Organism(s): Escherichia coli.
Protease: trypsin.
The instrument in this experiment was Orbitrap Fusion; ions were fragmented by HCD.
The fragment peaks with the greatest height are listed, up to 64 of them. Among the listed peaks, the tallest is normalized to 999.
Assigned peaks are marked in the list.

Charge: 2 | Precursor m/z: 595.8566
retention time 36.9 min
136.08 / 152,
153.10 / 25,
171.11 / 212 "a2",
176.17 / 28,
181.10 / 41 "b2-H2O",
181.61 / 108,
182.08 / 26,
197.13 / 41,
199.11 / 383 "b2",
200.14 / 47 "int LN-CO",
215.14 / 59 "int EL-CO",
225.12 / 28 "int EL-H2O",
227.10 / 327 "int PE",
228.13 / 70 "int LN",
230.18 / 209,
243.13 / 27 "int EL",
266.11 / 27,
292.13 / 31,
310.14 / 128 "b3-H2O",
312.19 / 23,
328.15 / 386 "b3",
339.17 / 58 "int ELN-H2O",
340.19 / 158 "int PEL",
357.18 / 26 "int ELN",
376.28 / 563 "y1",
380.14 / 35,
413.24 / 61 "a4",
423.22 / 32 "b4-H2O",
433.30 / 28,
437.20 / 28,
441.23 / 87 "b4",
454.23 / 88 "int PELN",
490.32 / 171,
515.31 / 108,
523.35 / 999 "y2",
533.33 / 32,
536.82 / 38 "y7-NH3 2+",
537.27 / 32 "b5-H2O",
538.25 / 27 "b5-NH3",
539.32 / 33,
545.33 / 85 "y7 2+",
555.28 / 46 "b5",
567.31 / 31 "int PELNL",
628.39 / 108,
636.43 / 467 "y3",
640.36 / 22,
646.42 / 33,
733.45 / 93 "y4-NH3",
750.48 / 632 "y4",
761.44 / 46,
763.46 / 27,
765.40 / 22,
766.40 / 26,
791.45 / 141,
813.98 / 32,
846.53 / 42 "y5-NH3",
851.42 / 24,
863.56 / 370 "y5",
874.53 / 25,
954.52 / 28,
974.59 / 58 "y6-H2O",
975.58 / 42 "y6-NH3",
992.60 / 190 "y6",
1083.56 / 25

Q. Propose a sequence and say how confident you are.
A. TPELNLFK(+229.16)
Conf.: confident, 99%
Alternative assignments: none

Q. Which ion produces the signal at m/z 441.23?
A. m/z 441.23 corresponds to b4, i.e. the first 4 residues (TPEL), charge 1+.

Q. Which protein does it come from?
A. Glucose-6-phosphate 1-dehydrogenase (zwf, Q8XCJ6), residues 354 to 361.

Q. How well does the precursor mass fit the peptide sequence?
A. The computed m/z is 595.8528; the error is therefore +6.4 ppm.